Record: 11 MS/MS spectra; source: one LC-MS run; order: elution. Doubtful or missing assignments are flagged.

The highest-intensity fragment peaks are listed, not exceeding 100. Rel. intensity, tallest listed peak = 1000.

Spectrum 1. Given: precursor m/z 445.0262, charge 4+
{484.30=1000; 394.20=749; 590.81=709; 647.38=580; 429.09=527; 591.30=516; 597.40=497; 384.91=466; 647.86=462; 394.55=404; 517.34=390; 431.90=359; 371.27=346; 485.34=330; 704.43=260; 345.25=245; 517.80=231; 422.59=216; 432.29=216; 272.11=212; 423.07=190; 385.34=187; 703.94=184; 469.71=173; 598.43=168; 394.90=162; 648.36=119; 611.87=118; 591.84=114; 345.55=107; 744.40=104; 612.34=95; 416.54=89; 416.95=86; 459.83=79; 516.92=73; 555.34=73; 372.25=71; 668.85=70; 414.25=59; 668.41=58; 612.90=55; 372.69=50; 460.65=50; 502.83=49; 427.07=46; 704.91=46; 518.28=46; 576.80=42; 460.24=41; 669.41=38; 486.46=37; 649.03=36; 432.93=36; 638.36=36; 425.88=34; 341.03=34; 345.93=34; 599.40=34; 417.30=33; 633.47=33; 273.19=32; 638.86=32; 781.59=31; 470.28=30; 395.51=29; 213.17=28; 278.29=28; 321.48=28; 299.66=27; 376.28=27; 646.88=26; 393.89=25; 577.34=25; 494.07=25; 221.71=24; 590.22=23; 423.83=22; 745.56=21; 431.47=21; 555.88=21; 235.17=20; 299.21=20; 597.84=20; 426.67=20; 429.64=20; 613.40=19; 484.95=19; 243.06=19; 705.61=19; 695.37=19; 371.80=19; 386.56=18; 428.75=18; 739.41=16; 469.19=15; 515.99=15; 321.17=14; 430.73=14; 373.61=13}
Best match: (tmtpro)-HILLHDFLLVPR [99%]
Mass error: +1.2 ppm
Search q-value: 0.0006
Matched peaks: 272.11 = y2, 345.55 = b6^3, 371.27 = y3, 394.55 = b7^3, 432.29 = b8^3, 469.71 = b9^3, 484.30 = y4, 517.34 = b6^2, 590.81 = b7^2, 597.40 = y5, 611.87 = y10^2, 647.38 = b8^2, 704.43 = b9^2, 744.40 = y6, 745.56 = y6 13C, 781.59 = b4

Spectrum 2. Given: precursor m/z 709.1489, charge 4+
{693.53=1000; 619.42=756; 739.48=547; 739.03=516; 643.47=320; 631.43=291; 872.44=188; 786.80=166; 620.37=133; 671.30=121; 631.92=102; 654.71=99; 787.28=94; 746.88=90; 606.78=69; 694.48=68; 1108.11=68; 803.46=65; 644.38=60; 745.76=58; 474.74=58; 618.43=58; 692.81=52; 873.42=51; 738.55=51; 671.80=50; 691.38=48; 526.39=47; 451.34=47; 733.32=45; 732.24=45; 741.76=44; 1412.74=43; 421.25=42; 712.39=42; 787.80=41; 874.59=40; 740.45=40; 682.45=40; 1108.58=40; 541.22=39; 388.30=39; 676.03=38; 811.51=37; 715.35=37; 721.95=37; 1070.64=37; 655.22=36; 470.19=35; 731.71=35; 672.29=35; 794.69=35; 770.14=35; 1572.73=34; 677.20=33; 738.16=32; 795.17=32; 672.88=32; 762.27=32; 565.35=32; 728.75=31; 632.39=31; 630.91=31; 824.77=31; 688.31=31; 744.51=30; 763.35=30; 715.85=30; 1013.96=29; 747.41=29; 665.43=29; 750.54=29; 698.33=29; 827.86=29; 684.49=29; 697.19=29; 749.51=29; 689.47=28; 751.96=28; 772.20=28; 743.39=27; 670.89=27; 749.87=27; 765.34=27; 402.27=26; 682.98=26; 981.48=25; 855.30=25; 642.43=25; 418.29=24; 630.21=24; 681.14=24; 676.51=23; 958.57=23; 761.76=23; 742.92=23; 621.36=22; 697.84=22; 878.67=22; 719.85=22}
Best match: (tmtpro)-LFFC(cam)PNEEAC(cam)PLK(tmtpro)PAK(tmtpro) [99%]
Mass error: +6.2 ppm
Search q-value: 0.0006
Matched peaks: 418.29 = b1, 451.34 = y1, 565.35 = b2, 619.42 = y3, 620.37 = y3 13C, 631.43 = y6^2, 654.71 = y12^3, 671.30 = b8^2, 684.49 = a3, 712.39 = b3, 746.88 = y8^2, 786.80 = b10^2, 811.51 = y9^2, 872.44 = b4, 873.42 = b4 13C, 1412.74 = b9, 1572.73 = b10

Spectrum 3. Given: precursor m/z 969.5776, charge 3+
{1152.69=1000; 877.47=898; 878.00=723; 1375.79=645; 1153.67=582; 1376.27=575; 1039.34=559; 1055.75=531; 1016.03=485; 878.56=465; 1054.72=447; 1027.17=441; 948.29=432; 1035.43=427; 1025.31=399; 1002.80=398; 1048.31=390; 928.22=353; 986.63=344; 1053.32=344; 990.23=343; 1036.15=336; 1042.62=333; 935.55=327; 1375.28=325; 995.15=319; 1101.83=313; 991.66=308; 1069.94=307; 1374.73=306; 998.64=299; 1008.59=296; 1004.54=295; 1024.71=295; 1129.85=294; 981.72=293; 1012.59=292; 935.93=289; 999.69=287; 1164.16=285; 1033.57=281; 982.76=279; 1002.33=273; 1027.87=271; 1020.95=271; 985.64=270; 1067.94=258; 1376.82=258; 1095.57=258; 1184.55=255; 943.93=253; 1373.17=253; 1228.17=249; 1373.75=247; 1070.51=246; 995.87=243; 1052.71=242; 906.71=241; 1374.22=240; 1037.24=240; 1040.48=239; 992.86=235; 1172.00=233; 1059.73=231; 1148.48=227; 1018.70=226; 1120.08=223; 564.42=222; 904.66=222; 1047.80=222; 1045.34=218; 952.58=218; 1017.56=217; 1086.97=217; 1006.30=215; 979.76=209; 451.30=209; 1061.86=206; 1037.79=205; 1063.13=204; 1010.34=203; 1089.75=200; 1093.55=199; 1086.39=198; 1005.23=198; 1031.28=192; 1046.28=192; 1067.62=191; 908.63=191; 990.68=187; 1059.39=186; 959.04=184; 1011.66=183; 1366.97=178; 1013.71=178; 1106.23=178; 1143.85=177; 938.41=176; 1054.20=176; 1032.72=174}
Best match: (tmtpro)-FQSLNAEINK(tmtpro)PGASYILK(tmtpro) as its M+1 isotope [90%] or (tmtpro)-FQSLN(deam)AEINK(tmtpro)PGASYILK(tmtpro) [5%]
The extra dalton could be deamidation or an isotope peak.
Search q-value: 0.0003
Matched peaks, assuming the first: 451.30 = y1, 564.42 = y2, 877.47 = b10^2, 906.71 = y11^2, 990.23 = b13^2, 998.64 = y6, 1033.57 = b14^2, 1055.75 = y7, 1120.08 = y15^2, 1152.69 = y8, 1153.67 = y8 13C, 1172.00 = b16^2, 1228.17 = b17^2 or y17^2

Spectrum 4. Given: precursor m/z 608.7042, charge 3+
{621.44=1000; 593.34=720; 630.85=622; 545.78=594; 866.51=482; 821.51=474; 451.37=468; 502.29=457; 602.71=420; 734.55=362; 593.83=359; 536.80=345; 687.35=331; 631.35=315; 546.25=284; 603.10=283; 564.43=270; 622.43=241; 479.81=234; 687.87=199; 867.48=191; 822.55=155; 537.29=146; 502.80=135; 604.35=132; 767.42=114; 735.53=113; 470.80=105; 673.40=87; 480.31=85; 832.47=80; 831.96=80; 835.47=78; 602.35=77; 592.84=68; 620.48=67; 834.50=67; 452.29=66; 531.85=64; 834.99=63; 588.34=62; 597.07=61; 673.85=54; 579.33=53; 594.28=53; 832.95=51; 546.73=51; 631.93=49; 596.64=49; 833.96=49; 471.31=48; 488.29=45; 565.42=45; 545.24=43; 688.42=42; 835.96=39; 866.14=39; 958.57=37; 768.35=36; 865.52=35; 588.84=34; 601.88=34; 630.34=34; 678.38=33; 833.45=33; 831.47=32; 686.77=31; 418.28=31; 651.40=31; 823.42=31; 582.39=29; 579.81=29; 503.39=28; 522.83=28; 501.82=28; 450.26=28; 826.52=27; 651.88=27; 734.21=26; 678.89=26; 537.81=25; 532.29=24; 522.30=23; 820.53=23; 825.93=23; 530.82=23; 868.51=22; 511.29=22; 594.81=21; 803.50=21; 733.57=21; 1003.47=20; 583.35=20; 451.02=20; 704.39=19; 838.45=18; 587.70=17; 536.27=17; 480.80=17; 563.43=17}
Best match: (tmtpro)-LADYVHSLGLK(tmtpro) [99%]
Mass error: +5.8 ppm
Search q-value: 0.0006
Matched peaks: 418.28 = b1, 451.37 = y1, 452.29 = y1 13C, 470.80 = y6-H2O^2, 479.81 = y6^2, 502.29 = b6^2, 536.80 = b7-H2O^2, 545.78 = b7^2, 564.43 = y2, 565.42 = y2 13C, 593.34 = b8-H2O^2, 604.35 = b3, 621.44 = y3, 622.43 = y3 13C, 630.85 = b9^2, 687.35 = b10^2, 734.55 = y4, 735.53 = y4 13C, 767.42 = b4, 768.35 = b4 13C, 821.51 = y5, 822.55 = y5 13C, 866.51 = b5, 867.48 = b5 13C, 958.57 = y6, 1003.47 = b6

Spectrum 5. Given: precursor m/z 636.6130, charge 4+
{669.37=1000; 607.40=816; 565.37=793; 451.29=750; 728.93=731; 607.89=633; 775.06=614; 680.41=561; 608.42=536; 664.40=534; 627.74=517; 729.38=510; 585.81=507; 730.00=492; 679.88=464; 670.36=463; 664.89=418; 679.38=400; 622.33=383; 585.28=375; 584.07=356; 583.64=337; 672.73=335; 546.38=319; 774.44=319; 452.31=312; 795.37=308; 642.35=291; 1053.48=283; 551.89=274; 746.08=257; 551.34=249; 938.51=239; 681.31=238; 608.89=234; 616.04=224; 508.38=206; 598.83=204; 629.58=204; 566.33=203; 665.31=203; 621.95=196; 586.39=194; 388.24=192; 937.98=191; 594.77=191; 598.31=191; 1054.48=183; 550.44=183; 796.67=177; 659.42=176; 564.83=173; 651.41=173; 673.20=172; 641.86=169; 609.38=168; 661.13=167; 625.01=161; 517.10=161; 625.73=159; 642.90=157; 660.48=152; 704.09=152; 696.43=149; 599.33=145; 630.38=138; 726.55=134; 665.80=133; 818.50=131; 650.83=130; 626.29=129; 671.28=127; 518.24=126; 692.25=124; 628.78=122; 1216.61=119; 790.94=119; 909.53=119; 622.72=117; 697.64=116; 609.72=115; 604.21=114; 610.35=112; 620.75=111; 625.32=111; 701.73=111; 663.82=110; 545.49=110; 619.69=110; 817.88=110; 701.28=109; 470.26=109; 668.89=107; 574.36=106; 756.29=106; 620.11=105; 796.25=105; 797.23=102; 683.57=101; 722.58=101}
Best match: (tmtpro)-FLDN(deam)GGSGYILK(tmtpro)PHFLR [95%]
Mass error: +1.4 ppm
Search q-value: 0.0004
Matched peaks: 565.37 = b2, 566.33 = b2 13C, 584.07 = y13^3, 622.33 = y14^3, 651.41 = y5-H2O, 664.40 = y8^2, 669.37 = y5, 670.36 = y5 13C, 680.41 = b3, 681.31 = b3 13C, 746.08 = y9^2, 774.44 = y10^2, 795.37 = b4, 796.25 = b4 13C, 909.53 = b6, 937.98 = b12^2, 1053.48 = b8, 1054.48 = b8 13C, 1216.61 = b9

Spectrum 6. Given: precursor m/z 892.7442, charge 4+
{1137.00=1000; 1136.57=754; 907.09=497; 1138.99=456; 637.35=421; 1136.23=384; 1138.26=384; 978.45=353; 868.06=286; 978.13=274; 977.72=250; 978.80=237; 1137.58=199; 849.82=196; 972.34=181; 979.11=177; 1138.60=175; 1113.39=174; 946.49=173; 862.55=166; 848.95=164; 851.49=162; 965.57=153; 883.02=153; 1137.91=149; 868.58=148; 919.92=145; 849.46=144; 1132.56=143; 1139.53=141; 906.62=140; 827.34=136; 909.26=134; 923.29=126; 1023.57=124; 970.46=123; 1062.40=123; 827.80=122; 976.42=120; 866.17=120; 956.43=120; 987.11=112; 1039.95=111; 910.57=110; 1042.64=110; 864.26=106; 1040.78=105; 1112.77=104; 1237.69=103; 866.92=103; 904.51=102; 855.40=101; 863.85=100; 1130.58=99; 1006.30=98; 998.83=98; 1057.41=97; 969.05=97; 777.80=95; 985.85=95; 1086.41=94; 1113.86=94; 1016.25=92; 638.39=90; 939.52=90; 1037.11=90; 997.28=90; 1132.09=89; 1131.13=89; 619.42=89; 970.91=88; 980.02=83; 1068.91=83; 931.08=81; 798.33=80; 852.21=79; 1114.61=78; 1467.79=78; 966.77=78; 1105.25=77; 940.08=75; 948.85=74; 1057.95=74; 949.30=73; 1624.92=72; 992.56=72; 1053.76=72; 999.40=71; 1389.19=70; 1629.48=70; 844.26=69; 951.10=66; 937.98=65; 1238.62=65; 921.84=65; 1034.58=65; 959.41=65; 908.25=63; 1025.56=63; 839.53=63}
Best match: (tmtpro)-YVRPGGGFVPNFQLFEK(tmtpro)GDVN(deam)GEK(tmtpro) [98%]
Mass error: +3.7 ppm
Matched peaks: 619.42 = b9^2 or y3-H2O, 637.35 = y3, 638.39 = y3 13C, 798.33 = b12^2, 849.46 = a5 or b17^3, 851.49 = y5, 862.55 = b13^2, 978.13 = y12-H2O^2 or b21^3, 987.11 = y12^2, 992.56 = b15^2, 1023.57 = y7, 1237.69 = b9, 1238.62 = b9 13C

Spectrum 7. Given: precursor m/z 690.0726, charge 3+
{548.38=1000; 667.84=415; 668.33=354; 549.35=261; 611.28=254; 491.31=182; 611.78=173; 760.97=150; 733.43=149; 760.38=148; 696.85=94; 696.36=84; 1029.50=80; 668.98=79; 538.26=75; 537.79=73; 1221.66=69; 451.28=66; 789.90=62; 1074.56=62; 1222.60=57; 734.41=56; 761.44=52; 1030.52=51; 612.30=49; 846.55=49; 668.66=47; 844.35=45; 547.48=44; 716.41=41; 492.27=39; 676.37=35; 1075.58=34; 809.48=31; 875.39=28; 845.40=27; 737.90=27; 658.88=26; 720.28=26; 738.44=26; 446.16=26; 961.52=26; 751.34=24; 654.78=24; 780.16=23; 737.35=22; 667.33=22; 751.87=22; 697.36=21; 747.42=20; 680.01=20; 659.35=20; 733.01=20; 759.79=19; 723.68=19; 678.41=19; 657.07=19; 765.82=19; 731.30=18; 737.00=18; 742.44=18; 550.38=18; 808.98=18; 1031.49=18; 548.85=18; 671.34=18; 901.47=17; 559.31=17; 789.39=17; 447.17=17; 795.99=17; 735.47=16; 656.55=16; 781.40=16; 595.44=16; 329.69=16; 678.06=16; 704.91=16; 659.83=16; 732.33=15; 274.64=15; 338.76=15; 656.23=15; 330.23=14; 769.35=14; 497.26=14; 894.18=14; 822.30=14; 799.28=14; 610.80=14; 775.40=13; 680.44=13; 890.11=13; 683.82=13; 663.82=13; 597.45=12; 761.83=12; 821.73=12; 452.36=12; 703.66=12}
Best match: (tmtpro)-WPTSGQLFLGQPK(tmtpro) as its M+1 isotope [99%]
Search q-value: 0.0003
Matched peaks: 451.28 = y1, 452.36 = y1 13C, 491.31 = b1, 492.27 = b1 13C, 537.79 = b7^2, 548.38 = y2, 611.28 = b8^2, 658.88 = b9-H2O^2, 667.84 = b9^2, 676.37 = y3, 696.85 = b10^2, 716.41 = y4-NH3, 733.43 = y4, 734.41 = y4 13C, 760.38 = b11^2, 846.55 = y5, 961.52 = b6, 1074.56 = b7, 1075.58 = b7 13C, 1221.66 = b8, 1222.60 = b8 13C

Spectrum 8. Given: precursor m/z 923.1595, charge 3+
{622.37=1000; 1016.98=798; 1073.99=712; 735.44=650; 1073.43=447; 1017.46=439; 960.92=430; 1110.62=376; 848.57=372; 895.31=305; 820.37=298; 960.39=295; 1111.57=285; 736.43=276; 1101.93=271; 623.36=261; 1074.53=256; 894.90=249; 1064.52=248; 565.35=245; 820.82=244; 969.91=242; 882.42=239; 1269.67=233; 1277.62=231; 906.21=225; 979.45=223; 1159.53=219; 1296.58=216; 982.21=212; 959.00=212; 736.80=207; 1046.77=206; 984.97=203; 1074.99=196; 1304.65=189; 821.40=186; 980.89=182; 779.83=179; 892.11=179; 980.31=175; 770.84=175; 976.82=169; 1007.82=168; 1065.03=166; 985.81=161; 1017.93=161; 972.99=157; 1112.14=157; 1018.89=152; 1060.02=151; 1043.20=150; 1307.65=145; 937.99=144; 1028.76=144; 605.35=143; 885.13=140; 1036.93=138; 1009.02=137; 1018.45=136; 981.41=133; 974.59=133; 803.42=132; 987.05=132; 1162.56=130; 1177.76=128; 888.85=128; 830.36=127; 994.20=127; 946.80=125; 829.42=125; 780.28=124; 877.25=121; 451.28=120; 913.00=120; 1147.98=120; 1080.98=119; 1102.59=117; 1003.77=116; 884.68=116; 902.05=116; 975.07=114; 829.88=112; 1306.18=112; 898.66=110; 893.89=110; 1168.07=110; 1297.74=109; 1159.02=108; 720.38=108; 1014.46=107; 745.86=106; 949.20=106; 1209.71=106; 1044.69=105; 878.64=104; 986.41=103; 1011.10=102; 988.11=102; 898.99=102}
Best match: (tmtpro)-QTWTVQNN(deam)GHSVMMLLGNK(tmtpro) [95%]
Mass error: +4.5 ppm
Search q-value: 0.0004
Matched peaks: 451.28 = y1, 565.35 = y2, 605.35 = y3-NH3 or y8^2, 622.37 = y3, 623.36 = y3 13C, 720.38 = b3, 735.44 = y4, 745.86 = y11^2, 779.83 = b11^2, 803.42 = y12^2 or b4-H2O, 829.42 = b12^2, 848.57 = y5, 895.31 = b13^2, 960.92 = b14^2, 1016.98 = b15^2, 1073.99 = b16^2, 1110.62 = y7, 1111.57 = y7 13C, 1162.56 = b7, 1168.07 = y18^2, 1209.71 = y8, 1277.62 = b8

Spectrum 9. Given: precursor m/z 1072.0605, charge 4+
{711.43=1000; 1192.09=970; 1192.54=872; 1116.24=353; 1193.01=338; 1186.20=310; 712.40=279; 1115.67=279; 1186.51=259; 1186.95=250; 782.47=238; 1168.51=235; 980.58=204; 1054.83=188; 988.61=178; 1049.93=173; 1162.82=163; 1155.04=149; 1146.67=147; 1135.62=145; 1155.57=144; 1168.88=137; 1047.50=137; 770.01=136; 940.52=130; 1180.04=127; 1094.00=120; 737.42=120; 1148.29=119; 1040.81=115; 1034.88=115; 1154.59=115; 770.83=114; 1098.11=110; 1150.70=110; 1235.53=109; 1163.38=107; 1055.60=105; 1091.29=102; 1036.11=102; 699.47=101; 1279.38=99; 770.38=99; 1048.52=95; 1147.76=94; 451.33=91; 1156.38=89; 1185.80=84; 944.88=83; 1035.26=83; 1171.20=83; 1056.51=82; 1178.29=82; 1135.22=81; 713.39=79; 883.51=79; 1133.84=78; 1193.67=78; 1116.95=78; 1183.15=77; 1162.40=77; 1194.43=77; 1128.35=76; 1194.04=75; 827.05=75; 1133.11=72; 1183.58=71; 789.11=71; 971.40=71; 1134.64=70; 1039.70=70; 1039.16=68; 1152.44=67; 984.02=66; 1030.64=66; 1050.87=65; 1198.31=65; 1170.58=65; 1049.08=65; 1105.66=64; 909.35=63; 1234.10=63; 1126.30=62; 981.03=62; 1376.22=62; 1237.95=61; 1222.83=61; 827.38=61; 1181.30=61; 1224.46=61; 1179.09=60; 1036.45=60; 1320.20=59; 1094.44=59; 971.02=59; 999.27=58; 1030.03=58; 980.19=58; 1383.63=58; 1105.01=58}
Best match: (tmtpro)-AMSAMIHFEK(tmtpro)GQGVLVGNWTGDYQDGTAPYK(tmtpro) as its M+1 isotope [80%]
Matched peaks: 451.33 = y1, 711.43 = y3, 712.40 = y3 13C, 737.42 = b15^3, 770.38 = b16^3, 782.47 = y4, 883.51 = y5, 909.35 = b6, 940.52 = y6, 1155.04 = b16^2, 1168.51 = b27^3, 1183.15 = b17^2, 1183.58 = y8, 1192.09 = b28^3

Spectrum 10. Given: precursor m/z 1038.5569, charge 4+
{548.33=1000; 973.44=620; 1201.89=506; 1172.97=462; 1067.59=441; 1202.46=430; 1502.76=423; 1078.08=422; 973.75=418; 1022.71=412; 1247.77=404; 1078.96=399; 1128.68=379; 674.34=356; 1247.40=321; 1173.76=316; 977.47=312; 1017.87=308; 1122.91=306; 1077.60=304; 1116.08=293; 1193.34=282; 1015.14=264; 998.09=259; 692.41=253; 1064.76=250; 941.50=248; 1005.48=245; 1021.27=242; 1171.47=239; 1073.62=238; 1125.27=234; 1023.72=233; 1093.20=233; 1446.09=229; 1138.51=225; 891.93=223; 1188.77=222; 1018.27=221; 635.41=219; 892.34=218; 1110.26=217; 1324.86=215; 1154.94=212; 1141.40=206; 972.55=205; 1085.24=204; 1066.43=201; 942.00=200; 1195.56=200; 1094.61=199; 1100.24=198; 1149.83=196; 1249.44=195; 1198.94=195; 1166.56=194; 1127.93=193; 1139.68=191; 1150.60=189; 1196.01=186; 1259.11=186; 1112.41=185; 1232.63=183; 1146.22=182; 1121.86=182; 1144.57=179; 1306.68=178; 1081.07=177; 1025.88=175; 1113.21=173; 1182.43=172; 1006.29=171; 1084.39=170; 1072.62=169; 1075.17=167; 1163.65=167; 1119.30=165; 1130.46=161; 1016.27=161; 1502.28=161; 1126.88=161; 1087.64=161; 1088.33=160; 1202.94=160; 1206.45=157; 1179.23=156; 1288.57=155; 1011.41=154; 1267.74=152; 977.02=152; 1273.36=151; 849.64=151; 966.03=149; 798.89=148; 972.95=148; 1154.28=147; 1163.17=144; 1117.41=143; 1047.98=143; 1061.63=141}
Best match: (tmtpro)-LDK(tmtpro)QGNFNAWVAGSYSNDQWLQVDLGSPK(tmtpro) as its M+1 isotope [90%]
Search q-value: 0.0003
Matched peaks: 548.33 = y2, 635.41 = y3, 692.41 = y4, 977.47 = b12^2, 1288.57 = b18^2, 1502.76 = b21^2

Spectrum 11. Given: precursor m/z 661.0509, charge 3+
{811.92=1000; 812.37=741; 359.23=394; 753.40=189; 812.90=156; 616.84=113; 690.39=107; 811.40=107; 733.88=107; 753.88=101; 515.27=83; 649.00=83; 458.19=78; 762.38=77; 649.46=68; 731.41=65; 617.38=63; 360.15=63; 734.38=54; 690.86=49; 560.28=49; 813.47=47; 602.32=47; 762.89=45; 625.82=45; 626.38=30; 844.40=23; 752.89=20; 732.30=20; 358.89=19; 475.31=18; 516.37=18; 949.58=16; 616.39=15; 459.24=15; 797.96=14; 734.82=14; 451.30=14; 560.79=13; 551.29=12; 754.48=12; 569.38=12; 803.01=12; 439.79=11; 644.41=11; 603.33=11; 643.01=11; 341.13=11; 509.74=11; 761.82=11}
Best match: (tmtpro)-LLIYAASTLQ(deam)SGVPSR [90%]
Mass error: +4.7 ppm
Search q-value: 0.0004
Matched peaks: 359.23 = y3, 360.15 = y3 13C, 458.19 = y4, 459.24 = y4 13C, 515.27 = y5, 516.37 = y5 13C, 602.32 = y6, 603.33 = y6 13C, 616.84 = b9-H2O^2, 625.82 = b9^2, 690.39 = b10^2, 731.41 = y7, 732.30 = y7 13C, 733.88 = b11^2, 753.40 = b12-H2O^2, 762.38 = b12^2, 811.92 = b13^2, 844.40 = y8

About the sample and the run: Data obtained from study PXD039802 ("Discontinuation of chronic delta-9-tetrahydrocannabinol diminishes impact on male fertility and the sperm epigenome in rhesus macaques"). Sample organism: Macaca mulatta. Recorded for this sample: run type: fraction series; material: seminal fluid; mixed conditions: pre-THC, moderate THC, heavy THC and post-discontinuation samples plus pooled reference. Peptides were produced with trypsin as the protease. The mass spectrometer was Orbitrap Fusion. Fragment m/z values are accurate only to about 0.5.